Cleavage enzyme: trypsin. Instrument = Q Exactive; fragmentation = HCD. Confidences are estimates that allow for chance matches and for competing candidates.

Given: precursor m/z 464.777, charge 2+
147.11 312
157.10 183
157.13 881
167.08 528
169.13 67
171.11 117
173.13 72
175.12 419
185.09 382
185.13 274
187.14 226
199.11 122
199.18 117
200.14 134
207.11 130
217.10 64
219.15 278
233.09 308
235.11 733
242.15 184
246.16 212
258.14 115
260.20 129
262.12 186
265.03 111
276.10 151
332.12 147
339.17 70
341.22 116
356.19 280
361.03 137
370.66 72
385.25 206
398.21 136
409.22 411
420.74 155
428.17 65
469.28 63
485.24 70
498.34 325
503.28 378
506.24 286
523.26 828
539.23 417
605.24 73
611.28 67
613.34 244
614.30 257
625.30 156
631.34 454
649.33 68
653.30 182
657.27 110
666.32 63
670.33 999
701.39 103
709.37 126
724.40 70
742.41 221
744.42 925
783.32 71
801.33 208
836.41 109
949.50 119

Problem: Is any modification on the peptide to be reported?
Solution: None to report.

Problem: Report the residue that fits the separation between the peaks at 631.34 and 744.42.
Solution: The observed gap, 113.08, agrees with the residue mass of leucine or isoleucine (L/I), 113.08.

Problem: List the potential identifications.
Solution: ALIQNLEK, 0.95

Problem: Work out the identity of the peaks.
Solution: y1 (147.11), y4 (503.28), y5 (631.34), y6 (744.42), b2 (185.13), y2-H2O (258.14), a2 (157.13), internal IQN (356.19), internal LIQN (469.28), internal QNLE (485.24)

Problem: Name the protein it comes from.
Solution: RB1-inducible coiled-coil protein 1 (Rb1cc1, D3ZHK4), residues 1203 to 1210.

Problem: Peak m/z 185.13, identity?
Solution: For m/z 185.13, the assignment is b2: the first 2 residues (AL), charge 1+.